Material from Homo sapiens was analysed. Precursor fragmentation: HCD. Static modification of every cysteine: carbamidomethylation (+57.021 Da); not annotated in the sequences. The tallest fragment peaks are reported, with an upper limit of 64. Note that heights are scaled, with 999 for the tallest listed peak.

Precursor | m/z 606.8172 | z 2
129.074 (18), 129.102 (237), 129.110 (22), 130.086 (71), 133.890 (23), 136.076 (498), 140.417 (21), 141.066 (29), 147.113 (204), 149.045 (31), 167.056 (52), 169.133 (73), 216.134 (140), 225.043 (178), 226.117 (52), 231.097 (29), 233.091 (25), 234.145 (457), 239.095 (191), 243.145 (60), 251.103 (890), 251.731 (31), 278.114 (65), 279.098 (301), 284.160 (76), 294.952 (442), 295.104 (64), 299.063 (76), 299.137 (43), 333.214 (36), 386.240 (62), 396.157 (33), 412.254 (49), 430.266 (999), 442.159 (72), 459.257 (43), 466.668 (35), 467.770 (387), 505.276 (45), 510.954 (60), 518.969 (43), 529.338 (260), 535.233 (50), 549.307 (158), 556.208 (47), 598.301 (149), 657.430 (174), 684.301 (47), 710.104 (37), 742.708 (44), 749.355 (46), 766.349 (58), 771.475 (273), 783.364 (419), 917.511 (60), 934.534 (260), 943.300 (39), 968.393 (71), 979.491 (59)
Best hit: DYYNKVPVSK (confidence 0.99)
Modified residues: none
Cleavages seen: 9 of 9
Organism: Homo sapiens
Neutral mass: 1211.620 Da
Stretches of unproven order: none
Fragment matches:
ion	m/z
y1	147.113
y2	234.145
y3	333.214
y4	430.266
y5	529.338
y6	657.430
y7	771.475
y7++	386.240
y8	934.534
y8++	467.770
y9++	549.307
b2	279.098
b3	442.159
b4	556.208
b5	684.301
b6	783.364
b8	979.491
y1-H2O	129.102
y1-NH3	130.086
y2-H2O	216.134
y4-H2O	412.254
y8-NH3	917.511
y8-NH3++	459.257
b6-NH3	766.349
a2	251.103
parent-NH3++	598.301
internal NK	243.145
internal YN	278.114
internal PVS	284.160
internal YNKV	505.276
imm. Y	136.076